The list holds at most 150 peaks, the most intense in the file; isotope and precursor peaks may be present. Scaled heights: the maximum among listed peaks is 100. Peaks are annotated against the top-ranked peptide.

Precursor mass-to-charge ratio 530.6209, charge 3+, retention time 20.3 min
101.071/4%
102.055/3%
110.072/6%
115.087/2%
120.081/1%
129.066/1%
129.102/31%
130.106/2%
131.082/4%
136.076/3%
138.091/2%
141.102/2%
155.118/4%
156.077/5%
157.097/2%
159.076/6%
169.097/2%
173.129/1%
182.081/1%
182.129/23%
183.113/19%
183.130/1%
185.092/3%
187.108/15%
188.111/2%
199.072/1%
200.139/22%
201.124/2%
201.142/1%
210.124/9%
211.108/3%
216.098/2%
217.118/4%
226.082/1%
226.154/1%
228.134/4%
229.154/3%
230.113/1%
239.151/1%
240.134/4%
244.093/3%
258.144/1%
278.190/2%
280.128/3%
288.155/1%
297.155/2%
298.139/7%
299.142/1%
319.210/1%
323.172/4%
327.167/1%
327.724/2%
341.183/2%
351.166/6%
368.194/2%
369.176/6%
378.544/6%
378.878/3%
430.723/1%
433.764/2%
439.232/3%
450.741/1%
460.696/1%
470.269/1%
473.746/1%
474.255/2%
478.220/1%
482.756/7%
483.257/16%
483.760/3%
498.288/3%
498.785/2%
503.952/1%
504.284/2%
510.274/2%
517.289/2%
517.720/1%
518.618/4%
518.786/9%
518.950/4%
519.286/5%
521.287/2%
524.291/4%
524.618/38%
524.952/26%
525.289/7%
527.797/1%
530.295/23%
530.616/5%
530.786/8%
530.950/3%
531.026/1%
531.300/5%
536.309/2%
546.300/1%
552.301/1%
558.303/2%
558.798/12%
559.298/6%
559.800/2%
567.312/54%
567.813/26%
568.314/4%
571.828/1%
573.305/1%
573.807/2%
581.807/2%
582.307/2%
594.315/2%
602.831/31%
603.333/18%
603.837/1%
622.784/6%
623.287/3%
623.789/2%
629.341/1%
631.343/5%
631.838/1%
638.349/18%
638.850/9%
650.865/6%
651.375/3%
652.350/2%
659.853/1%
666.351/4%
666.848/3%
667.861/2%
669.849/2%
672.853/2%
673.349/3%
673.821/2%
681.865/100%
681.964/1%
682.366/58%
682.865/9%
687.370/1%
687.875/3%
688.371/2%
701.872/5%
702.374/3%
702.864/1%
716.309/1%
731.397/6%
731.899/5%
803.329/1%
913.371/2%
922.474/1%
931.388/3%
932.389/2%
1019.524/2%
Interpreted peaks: a(1) 101.07, y(1)-18 102.06, internal-SA-28 131.08, internal-AP-28 141.10, internal-SA 159.08, internal-AP 169.10, internal-VS 187.11, internal-VS+i 188.11, a(2) 200.14, a(2)+i 201.14, b(2)-18 210.12, b(2)-17 211.11, y(2) 217.12, b(2) 228.13, internal-SAA 230.11, internal-AAP 240.13, internal-VSA 258.14, y(3) 288.16, b(3)-18 297.16, b(3)-17 298.14, b(3)-17+i 299.14, internal-APPG 323.17, internal-SAAP 327.17, b(4)-18 368.19, b(4)-17 369.18, b(5)-18 439.23, internal-RGRQ 498.29, y(10)-17(2+) 510.27, y(10)(2+) 518.79, y(10)(2+)+i 519.29, precursor-18(3+) 524.62, precursor-18(3+)+i 524.95, precursor-18(3+)+2i 525.29, y(11)-18(2+) 558.30, y(11)-17(2+) 558.80, y(11)-17(2+)+i 559.30, y(11)-17(2+)+2i 559.80, y(11)(2+) 567.31, y(11)(2+)+i 567.81, y(11)(2+)+2i 568.31, y(12)-17(2+) 594.32, y(12)(2+) 602.83, y(12)(2+)+i 603.33, y(12)(2+)+2i 603.84, y(6) 629.34, y(13)(2+) 638.35, y(13)(2+)+i 638.85, y(14)-17(2+) 673.35, y(14)(2+) 681.87, y(14)(2+)+i 682.37, y(14)(2+)+2i 682.87, b(14)(2+) 687.37, y(15)(2+) 731.40, y(15)(2+)+i 731.90
Match: QVSAAPPGPRGRQAPT
Probability correct: 99%
Elemental formula: C67H112N24O21
Share of listed intensity explained: 63%
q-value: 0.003
From protein: Immunoglobulin superfamily member 8 (IGSF8, Q969P0)
Residues: 154-169
Taxon: Homo sapiens
Measured neutral mass: 1588.841 Da
Termini: one end was not made by the enzyme
Residues whose order the peaks leave open: P7-R10, G11-Q13, P15-T16

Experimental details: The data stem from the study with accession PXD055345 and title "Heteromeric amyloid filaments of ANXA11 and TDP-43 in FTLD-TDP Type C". The sample is from Homo sapiens. The sample: material: prefrontal cortex, sarkosyl-insoluble filament extract; clinical group: FTLD-TDP type C; extract: sarkosyl-insoluble, chymotrypsin digest; fraction: 2. Protease used: chymotrypsin. For these measurements the instrument was Q Exactive Plus and fragmentation was done by HCD.